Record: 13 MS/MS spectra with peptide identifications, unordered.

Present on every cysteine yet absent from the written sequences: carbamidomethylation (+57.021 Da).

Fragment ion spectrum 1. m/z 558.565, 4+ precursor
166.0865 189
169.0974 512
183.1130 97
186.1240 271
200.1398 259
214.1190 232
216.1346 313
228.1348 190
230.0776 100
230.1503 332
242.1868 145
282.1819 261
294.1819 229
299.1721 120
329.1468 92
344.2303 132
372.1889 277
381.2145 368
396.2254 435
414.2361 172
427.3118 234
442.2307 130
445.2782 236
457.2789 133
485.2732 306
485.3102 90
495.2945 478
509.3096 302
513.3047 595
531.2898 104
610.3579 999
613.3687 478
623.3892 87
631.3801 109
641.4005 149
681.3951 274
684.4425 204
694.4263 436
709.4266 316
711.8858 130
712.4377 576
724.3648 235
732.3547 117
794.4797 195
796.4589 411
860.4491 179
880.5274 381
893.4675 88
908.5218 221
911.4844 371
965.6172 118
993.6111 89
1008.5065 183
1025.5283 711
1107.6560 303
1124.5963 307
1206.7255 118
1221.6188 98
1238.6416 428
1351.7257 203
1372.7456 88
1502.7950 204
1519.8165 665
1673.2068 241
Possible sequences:
  AKGDLKVPAINVNDSVTKSKF	very strong
Share of listed intensity explained: 82%
Identified fragments: 166.0865 = y1; 169.0974 = int. PA; 183.1130 = b2-NH3; 186.1240 = int. KG; 200.1398 = b2; 214.1190 = int. NV; 216.1346 = int. KS; 228.1348 = int. IN; 230.0776 = int. ND; 230.1503 = int. TK; 242.1868 = int. LK; 282.1819 = int. PAI; 294.1819 = y2; 299.1721 = int. AIN; 329.1468 = int. VND; 344.2303 = int. KSK; 372.1889 = b4; 381.2145 = y3; 396.2254 = int. PAIN; 414.2361 = int. KGDL; 445.2782 = int. TKSK; 457.2789 = a5; 485.2732 = b5; 495.2945 = int. PAINV; 509.3096 = y4; 610.3579 = y5; 613.3687 = b6; 684.4425 = a7; 694.4263 = b7-H2O; 709.4266 = y6; 711.8858 = y13(2+); 712.4377 = b7; 796.4589 = y7; 880.5274 = b9; 893.4675 = y8-H2O; 911.4844 = y8; 965.6172 = a10; 993.6111 = b10; 1008.5065 = y9-NH3; 1025.5283 = y9; 1107.6560 = b11; 1124.5963 = y10; 1206.7255 = b12; 1221.6188 = y11-NH3; 1238.6416 = y11; 1351.7257 = y12; 1502.7950 = y14-NH3; 1519.8165 = y14

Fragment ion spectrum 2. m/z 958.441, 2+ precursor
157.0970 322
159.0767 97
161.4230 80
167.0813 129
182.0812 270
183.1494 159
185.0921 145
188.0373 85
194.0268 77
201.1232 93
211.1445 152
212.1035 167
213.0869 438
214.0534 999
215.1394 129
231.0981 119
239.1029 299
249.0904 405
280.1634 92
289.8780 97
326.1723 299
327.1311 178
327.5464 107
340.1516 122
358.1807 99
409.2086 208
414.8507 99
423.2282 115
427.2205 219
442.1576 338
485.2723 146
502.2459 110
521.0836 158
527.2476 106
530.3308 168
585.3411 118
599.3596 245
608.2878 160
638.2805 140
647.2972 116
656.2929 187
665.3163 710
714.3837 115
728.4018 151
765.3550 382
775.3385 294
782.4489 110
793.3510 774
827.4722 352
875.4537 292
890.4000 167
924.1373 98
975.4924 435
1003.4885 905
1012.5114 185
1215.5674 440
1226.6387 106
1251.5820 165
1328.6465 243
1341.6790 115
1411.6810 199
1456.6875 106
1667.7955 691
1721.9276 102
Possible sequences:
  TM(ox)PNDDITHPIPDLTGY	very strong
Share of listed intensity explained: 34%
Identified fragments: 182.0812 = y1; 185.0921 = b2-CH4SO; 239.1029 = y2; 249.0904 = b2; 326.1723 = int. IPD; 327.1311 = int. PND; 340.1516 = y3; 423.2282 = int. PIPD; 427.2205 = int. PDLT; 442.1576 = int. PNDD; 647.2972 = y6-H2O; 656.2929 = int. PNDDIT; 665.3163 = y6; 875.4537 = y8; 1012.5114 = y9; 1226.6387 = y11; 1251.5820 = b11; 1341.6790 = y12; 1456.6875 = y13; 1667.7955 = y15

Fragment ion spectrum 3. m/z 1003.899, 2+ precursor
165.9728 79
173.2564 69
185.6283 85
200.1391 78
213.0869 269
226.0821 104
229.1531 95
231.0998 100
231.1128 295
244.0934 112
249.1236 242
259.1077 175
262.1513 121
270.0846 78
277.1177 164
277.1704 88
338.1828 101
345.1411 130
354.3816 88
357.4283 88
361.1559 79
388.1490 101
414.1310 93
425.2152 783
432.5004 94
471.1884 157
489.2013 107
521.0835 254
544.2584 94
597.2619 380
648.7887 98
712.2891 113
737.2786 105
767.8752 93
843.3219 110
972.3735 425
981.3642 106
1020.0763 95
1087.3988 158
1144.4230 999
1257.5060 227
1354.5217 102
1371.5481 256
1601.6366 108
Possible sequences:
  EFETENIGDEMDGDSRY	very strong
Share of listed intensity explained: 68%
Identified fragments: 213.0869 = int. ET-H2O; 226.0821 = int. EN-H2O; 231.0998 = int. ET; 244.0934 = int. EN; 249.1236 = a2; 259.1077 = b2-H2O; 277.1177 = b2; 338.1828 = y2; 345.1411 = int. TEN; 388.1490 = b3-H2O; 425.2152 = y3; 489.2013 = b4-H2O; 597.2619 = y5; 712.2891 = y6; 843.3219 = y7; 972.3735 = y8; 1087.3988 = y9; 1144.4230 = y10; 1257.5060 = y11; 1354.5217 = y12-NH3; 1371.5481 = y12; 1601.6366 = y14

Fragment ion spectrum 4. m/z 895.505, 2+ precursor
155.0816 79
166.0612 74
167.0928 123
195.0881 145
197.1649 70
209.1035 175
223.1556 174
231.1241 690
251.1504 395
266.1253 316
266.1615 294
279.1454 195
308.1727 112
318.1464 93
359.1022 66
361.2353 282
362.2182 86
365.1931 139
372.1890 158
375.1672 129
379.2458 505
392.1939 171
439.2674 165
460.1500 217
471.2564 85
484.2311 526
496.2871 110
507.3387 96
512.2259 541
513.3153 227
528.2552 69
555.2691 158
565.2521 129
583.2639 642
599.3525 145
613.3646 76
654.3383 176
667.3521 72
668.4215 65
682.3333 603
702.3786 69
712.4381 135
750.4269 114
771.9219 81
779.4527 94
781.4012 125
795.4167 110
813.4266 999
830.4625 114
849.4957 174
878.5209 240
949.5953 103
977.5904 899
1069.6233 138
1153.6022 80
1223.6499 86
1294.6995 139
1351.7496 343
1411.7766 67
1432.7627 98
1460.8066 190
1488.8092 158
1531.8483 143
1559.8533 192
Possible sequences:
  KHLKSGQVVPGYGHAVL	very strong
Share of listed intensity explained: 53%
Identified fragments: 266.1253 = int. GHA; 266.1615 = b2; 308.1727 = int. HAV; 318.1464 = int. PGY; 361.2353 = b3-H2O; 362.2182 = b3-NH3; 365.1931 = int. GHAV; 372.1890 = int. SGQV; 375.1672 = int. PGYG; 379.2458 = b3; 439.2674 = y4; 496.2871 = y5; 507.3387 = b4; 512.2259 = int. PGYGH; 583.2639 = int. PGYGHA; 779.4527 = b7; 813.4266 = y8; 878.5209 = b8; 949.5953 = a9; 977.5904 = b9; 1351.7496 = b13; 1411.7766 = y14; 1460.8066 = a14; 1488.8092 = b14; 1531.8483 = a15; 1559.8533 = b15

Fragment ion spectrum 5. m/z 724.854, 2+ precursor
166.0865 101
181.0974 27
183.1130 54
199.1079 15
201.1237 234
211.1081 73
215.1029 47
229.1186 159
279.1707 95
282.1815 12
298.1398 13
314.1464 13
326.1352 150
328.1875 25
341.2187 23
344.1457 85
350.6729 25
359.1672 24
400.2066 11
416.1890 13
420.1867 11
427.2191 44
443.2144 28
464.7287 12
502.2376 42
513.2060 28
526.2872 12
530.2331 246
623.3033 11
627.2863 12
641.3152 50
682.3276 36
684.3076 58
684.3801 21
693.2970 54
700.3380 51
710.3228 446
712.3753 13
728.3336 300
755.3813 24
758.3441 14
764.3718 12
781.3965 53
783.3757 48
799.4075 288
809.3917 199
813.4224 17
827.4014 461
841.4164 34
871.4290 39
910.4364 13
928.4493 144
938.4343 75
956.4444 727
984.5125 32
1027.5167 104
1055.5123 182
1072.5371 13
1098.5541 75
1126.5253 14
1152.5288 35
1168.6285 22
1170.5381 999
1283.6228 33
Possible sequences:
  DSRGNPTVEVDLF	very strong
Share of listed intensity explained: 89%
Identified fragments: 166.0865 = y1; 181.0974 = int. PT-H2O; 183.1130 = int. TV-H2O; 199.1079 = int. PT; 201.1237 = int. TV; 211.1081 = int. VE-H2O; 215.1029 = int. VD; 229.1186 = int. VE; 279.1707 = y2; 314.1464 = b6(2+); 326.1352 = int. EVD-H2O; 328.1875 = int. VEV; 344.1457 = int. EVD; 359.1672 = b3; 416.1890 = b4; 427.2191 = int. PTVE; 443.2144 = int. VEVD; 502.2376 = a5; 513.2060 = b5-NH3; 526.2872 = int. PTVEV; 530.2331 = b5; 627.2863 = b6; 641.3152 = int. PTVEVD; 700.3380 = a7; 710.3228 = b7-H2O; 728.3336 = b7; 799.4075 = a8; 809.3917 = b8-H2O; 827.4014 = b8; 928.4493 = a9; 938.4343 = b9-H2O; 956.4444 = b9; 1027.5167 = a10; 1055.5123 = b10; 1072.5371 = y10-H2O; 1152.5288 = b11-H2O; 1170.5381 = b11; 1283.6228 = b12

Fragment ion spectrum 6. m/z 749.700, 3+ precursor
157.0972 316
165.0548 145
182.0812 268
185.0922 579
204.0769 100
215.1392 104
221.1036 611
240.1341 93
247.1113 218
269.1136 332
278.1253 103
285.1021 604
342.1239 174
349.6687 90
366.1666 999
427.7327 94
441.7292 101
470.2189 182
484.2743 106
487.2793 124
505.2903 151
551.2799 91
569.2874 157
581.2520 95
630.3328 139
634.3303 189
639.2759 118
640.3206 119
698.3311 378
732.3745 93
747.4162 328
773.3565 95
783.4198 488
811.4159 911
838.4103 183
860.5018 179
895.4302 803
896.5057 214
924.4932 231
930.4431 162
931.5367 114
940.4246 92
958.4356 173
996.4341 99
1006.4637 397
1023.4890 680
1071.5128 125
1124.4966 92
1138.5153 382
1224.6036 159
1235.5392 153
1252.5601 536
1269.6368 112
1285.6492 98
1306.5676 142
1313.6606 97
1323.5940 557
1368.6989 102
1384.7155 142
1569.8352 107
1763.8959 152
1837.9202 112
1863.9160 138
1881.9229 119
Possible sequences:
  M(ox)HGKVEIIANDQGNRTTPSY	very strong
Share of listed intensity explained: 78%
Identified fragments: 157.0972 = int. PS-CO; 182.0812 = y1; 185.0922 = int. PS; 221.1036 = b2-CH4SO; 269.1136 = y2; 278.1253 = b3-CH4SO; 285.1021 = b2; 342.1239 = b3; 349.6687 = b6(2+); 366.1666 = y3; 470.2189 = b4; 505.2903 = b5-CH4SO; 551.2799 = b5-H2O; 569.2874 = b5; 634.3303 = b6-CH4SO; 698.3311 = b6; 747.4162 = b7-CH4SO; 783.4198 = a7; 811.4159 = b7; 838.4103 = y7; 860.5018 = b8-CH4SO; 895.4302 = y8; 896.5057 = a8; 924.4932 = b8; 931.5367 = b9-CH4SO; 1006.4637 = y9-NH3; 1023.4890 = y9; 1138.5153 = y10; 1224.6036 = b11; 1235.5392 = y11-NH3; 1252.5601 = y11; 1306.5676 = y12-NH3; 1323.5940 = y12; 1863.9160 = b17-H2O; 1881.9229 = b17

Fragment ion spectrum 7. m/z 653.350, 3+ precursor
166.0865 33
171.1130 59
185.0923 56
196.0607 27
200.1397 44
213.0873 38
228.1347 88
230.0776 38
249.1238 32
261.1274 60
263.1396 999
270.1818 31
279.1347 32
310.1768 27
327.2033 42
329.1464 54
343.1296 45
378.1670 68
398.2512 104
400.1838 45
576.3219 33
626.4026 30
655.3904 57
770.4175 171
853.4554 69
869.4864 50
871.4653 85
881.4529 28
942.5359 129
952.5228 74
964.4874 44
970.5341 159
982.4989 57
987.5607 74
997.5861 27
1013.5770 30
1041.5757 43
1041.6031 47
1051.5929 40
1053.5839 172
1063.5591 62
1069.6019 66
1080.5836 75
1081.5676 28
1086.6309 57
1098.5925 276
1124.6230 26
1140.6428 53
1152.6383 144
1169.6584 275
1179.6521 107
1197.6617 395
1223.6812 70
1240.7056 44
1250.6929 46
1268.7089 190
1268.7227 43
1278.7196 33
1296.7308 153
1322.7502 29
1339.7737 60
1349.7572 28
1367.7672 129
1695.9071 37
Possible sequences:
  RAAVEKDTVQVVAVNDPF	very strong
Share of listed intensity explained: 65%
Identified fragments: 166.0865 = y1; 171.1130 = int. AV; 185.0923 = int. DP-CO; 200.1397 = int. VQ-CO; 213.0873 = int. DP; 228.1347 = int. VQ; 230.0776 = int. ND; 263.1396 = y2; 270.1818 = int. VVA; 327.2033 = int. VQV; 329.1464 = int. VND; 378.1670 = y3; 398.2512 = b4; 400.1838 = int. AVND; 655.3904 = b6; 770.4175 = b7; 853.4554 = b8-H2O; 871.4653 = b8; 942.5359 = a9; 952.5228 = b9-H2O; 970.5341 = b9; 1080.5836 = b10-H2O; 1081.5676 = b10-NH3; 1098.5925 = b10; 1179.6521 = b11-H2O; 1197.6617 = b11; 1278.7196 = b12-H2O; 1296.7308 = b12; 1339.7737 = a13; 1349.7572 = b13-H2O; 1367.7672 = b13; 1695.9071 = b16

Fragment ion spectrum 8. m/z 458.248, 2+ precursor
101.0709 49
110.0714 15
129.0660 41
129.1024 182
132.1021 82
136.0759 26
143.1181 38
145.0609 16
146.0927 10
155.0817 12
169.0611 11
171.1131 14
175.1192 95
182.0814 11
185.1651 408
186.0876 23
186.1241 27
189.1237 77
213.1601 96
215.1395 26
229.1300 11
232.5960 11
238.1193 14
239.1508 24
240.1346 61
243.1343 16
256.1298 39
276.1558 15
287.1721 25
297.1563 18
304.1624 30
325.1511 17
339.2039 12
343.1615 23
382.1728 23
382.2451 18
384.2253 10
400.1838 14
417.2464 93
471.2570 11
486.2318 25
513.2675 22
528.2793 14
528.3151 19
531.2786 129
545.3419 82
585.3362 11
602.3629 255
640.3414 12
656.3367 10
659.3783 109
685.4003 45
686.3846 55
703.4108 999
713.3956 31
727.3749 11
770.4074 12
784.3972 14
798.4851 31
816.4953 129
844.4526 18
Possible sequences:
  AGQKPGTSGL	very strong
Share of listed intensity explained: 16%
Identified fragments: 101.0709 = a2; 129.0660 = b2; 132.1021 = y1; 171.1131 = y2-H2O; 189.1237 = y2; 229.1300 = a3; 276.1558 = y3; 513.2675 = y6-H2O; 531.2786 = y6; 640.3414 = b7; 659.3783 = y7; 727.3749 = b8; 770.4074 = y8-NH3; 784.3972 = b9; 844.4526 = y9

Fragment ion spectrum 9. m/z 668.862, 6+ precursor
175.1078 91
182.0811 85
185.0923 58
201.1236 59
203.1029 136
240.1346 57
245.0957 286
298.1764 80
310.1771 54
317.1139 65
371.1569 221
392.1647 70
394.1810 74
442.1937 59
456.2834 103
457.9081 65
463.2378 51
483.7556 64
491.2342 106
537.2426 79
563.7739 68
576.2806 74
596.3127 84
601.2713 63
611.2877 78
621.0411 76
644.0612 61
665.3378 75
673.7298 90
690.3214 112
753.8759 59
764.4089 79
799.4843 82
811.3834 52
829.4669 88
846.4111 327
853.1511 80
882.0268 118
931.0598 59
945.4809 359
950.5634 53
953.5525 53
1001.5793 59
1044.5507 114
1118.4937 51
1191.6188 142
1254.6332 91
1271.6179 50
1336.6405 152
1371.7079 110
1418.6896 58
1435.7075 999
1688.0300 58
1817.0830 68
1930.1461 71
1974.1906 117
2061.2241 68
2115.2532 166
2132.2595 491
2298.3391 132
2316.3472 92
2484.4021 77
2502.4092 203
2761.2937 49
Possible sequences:
  TTIEKANAHLKGGAKKVIISAPSADAPM(ox)FVVGVNHEKY	strong
Share of listed intensity explained: 70%
Identified fragments: 175.1078 = a2; 182.0811 = y1; 185.0923 = b2-H2O; 201.1236 = int. IS; 203.1029 = b2; 245.0957 = int. PM(ox); 298.1764 = b3-H2O; 310.1771 = y2; 371.1569 = int. PSAD; 392.1647 = int. PM(ox)F; 394.1810 = int. M(ox)FV; 442.1937 = int. PSADA; 483.7556 = b9(2+); 491.2342 = int. PM(ox)FV; 576.2806 = y4; 596.3127 = y10(2+); 621.0411 = b18(3+); 690.3214 = y5; 753.8759 = y13(2+); 811.3834 = y14(2+); 846.4111 = y7; 931.0598 = b18(2+); 945.4809 = y8; 1044.5507 = y9; 1191.6188 = y10; 1371.7079 = y12-CH4SO; 1418.6896 = y12-NH3; 1435.7075 = y12; 1974.1906 = b19; 2061.2241 = b20; 2132.2595 = b21; 2298.3391 = b23-H2O; 2316.3472 = b23; 2484.4021 = b25-H2O; 2502.4092 = b25

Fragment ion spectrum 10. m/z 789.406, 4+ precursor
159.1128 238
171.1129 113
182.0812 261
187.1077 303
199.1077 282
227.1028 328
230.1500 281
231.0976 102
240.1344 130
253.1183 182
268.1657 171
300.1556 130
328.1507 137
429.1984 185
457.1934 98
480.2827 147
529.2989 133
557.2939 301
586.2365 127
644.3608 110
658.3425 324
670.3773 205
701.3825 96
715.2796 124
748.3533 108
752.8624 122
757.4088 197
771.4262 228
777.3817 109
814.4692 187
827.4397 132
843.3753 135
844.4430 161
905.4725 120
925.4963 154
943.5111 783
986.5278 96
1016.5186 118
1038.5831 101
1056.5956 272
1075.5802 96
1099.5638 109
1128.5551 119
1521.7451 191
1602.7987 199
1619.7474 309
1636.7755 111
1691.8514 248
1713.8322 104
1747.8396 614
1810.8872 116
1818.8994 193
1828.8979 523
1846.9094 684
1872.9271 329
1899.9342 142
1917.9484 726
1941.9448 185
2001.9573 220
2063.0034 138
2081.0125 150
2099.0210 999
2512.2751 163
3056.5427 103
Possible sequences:
  VSVTKEGLELPETEEEKKKFEEDKVAY	very strong
Share of listed intensity explained: 39%
Identified fragments: 159.1128 = a2; 182.0812 = y1; 187.1077 = b2; 253.1183 = y2; 268.1657 = b3-H2O; 300.1556 = int. EGL; 328.1507 = int. PET; 429.1984 = int. EGLE; 457.1934 = int. PETE; 480.2827 = y4; 586.2365 = int. PETEE; 644.3608 = b6; 701.3825 = b7; 715.2796 = int. PETEEE; 814.4692 = b8; 925.4963 = b9-H2O; 943.5111 = b9; 1038.5831 = b10-H2O; 1056.5956 = b10; 1128.5551 = y9; 1872.9271 = y15; 2001.9573 = y16; 2081.0125 = y17-H2O; 2099.0210 = y17

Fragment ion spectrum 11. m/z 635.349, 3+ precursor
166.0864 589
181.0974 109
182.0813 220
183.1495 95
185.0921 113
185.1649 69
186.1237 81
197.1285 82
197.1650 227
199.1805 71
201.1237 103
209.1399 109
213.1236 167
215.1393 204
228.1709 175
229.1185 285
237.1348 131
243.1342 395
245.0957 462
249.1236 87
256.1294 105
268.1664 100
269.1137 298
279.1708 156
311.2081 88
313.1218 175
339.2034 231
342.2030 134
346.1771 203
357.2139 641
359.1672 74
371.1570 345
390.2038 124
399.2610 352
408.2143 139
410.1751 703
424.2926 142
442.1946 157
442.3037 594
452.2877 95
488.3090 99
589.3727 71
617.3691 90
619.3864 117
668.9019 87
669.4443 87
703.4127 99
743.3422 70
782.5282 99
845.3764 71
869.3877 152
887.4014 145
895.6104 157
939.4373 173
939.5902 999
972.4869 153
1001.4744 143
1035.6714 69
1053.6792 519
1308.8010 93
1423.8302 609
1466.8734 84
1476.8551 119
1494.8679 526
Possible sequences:
  KGGAKKVIISAPSADAPM(ox)F	very strong
Share of listed intensity explained: 37%
Identified fragments: 166.0864 = y1; 186.1237 = b2; 249.1236 = y2-CH4SO; 256.1294 = int. SAP; 313.1218 = y2; 346.1771 = y3-CH4SO; 371.1570 = int. PSAD; 410.1751 = y3; 442.1946 = int. PSADA; 619.3864 = b13(2+); 669.4443 = b7; 703.4127 = b15-H2O(2+); 782.5282 = b8; 895.6104 = b9; 1035.6714 = b11-H2O; 1053.6792 = b11; 1308.8010 = b14; 1423.8302 = b15; 1466.8734 = a16; 1476.8551 = b16-H2O; 1494.8679 = b16

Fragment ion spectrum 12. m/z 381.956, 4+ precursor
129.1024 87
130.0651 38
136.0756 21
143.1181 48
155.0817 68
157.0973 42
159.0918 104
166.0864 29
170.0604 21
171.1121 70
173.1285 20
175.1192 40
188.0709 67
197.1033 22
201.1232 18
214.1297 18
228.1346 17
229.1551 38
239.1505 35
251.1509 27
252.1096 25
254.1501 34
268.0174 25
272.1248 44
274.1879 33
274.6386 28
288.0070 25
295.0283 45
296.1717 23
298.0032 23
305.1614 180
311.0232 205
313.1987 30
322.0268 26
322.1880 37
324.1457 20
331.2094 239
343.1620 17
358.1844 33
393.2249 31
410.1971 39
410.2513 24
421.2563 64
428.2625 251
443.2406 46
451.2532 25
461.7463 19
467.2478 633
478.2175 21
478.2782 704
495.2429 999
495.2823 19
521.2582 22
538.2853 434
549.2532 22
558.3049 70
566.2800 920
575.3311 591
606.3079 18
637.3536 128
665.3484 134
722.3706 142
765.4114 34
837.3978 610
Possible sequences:
  GRSGHAVGDIPGVRF	very strong
Share of listed intensity explained: 80%
Identified fragments: 129.1024 = int. VG-CO; 143.1181 = int. AV-CO; 155.0817 = int. PG; 157.0973 = int. VG; 166.0864 = y1; 171.1121 = int. AV; 197.1033 = b2-NH3; 214.1297 = b2; 228.1346 = int. AVG; 254.1501 = int. PGV; 272.1248 = int. VGD; 274.6386 = b6-H2O(2+); 305.1614 = y2-NH3; 313.1987 = int. GVR; 322.1880 = y2; 343.1620 = int. AVGD; 358.1844 = b4; 410.1971 = b9-H2O(2+); 410.2513 = int. PGVR; 421.2563 = y3; 467.2478 = a5; 478.2175 = b5-NH3; 478.2782 = y4; 495.2429 = b5; 538.2853 = a6; 549.2532 = b6-NH3; 558.3049 = y5-NH3; 566.2800 = b6; 575.3311 = y5; 637.3536 = a7; 665.3484 = b7; 722.3706 = b8; 837.3978 = b9

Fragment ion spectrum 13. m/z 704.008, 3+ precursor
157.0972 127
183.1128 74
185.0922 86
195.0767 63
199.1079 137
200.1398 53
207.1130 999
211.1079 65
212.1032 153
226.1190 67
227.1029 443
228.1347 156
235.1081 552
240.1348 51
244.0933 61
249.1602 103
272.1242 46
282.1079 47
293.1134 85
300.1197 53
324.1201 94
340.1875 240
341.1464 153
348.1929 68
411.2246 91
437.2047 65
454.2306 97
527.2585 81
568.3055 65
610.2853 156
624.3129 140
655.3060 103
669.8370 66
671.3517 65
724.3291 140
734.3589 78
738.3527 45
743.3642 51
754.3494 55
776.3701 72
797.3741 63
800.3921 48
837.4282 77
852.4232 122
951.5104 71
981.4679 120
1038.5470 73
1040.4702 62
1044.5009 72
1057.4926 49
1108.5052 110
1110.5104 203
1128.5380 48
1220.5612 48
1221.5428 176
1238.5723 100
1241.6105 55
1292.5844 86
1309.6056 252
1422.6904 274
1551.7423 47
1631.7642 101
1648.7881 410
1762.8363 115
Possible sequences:
  AYINPELAQEEKNKGNEY	very strong
Share of listed intensity explained: 72%
Identified fragments: 199.1079 = int. PE-CO; 200.1398 = int. IN-CO; 207.1130 = a2; 212.1032 = int. NP; 227.1029 = int. PE; 228.1347 = int. IN; 235.1081 = b2; 244.0933 = int. NE; 293.1134 = y2-H2O; 340.1875 = int. PEL; 341.1464 = int. NPE; 348.1929 = b3; 411.2246 = int. PELA; 454.2306 = int. INPE; 610.2853 = y5; 655.3060 = y11(2+); 724.3291 = y6; 776.3701 = y13(2+); 852.4232 = y7; 981.4679 = y8; 1110.5104 = y9; 1220.5612 = y10-H2O; 1221.5428 = y10-NH3; 1238.5723 = y10; 1292.5844 = y11-NH3; 1309.6056 = y11; 1422.6904 = y12; 1551.7423 = y13; 1631.7642 = y14-NH3; 1648.7881 = y14; 1762.8363 = y15

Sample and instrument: Biological source: Caenorhabditis elegans. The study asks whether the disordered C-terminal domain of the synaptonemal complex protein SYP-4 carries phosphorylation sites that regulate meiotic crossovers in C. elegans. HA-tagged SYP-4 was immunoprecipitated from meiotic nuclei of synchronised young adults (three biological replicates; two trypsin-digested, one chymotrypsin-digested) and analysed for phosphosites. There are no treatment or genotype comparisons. Digestion of the proteins employed chymotrypsin.